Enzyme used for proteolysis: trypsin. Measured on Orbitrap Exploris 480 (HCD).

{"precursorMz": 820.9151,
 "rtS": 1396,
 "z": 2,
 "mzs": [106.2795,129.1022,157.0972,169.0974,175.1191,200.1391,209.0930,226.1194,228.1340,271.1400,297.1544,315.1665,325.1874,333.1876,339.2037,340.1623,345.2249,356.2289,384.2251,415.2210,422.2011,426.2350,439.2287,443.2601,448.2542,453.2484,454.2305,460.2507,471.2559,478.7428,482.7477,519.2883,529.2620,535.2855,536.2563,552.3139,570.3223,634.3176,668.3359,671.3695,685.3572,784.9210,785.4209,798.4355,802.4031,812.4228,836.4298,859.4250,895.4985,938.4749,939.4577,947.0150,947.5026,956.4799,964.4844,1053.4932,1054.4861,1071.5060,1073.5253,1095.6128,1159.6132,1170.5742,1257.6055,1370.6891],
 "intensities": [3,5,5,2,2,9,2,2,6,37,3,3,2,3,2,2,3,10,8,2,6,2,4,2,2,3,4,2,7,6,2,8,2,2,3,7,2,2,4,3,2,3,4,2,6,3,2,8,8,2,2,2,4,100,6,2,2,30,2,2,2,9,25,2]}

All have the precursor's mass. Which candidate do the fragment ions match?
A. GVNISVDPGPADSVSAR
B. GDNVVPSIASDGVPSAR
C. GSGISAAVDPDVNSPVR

A, which is GVNISVDPGPADSVSAR. Totals of matched b and y ions: 19 for A, 3 for B and 2 for C.

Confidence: 99%
What each peak is:
129.1022 a2
157.0972 b2
169.0974 internal-PA
175.1191 y1
200.1391 internal-NI-CO
226.1194 internal-GPA
228.1340 internal-NI
271.1400 b3
297.1544 internal-NIS-H2O
315.1665 internal-NIS
333.1876 y3
356.2289 a4
384.2251 b4
415.2210 internal-ISVD
443.2601 a5
453.2484 b5-H2O
454.2305 b5-NH3
471.2559 b5
478.7428 y10^2
519.2883 y5
536.2563 y11^2
552.3139 b6-H2O
570.3223 b6
634.3176 y6
685.3572 b7
802.4031 y8
859.4250 y9
938.4749 y10-H2O
939.4577 y10-NH3
956.4799 y10
1053.4932 y11-H2O
1054.4861 y11-NH3
1071.5060 y11
1170.5742 y12
1257.6055 y13
1370.6891 y14
Another precursor seems to contribute: TPSRPEPAQPAANAPAADTVDKSLPPAAVNGIR [z=4] - y3 345.2249, b6 668.3359, b8 836.4298, b9 964.4844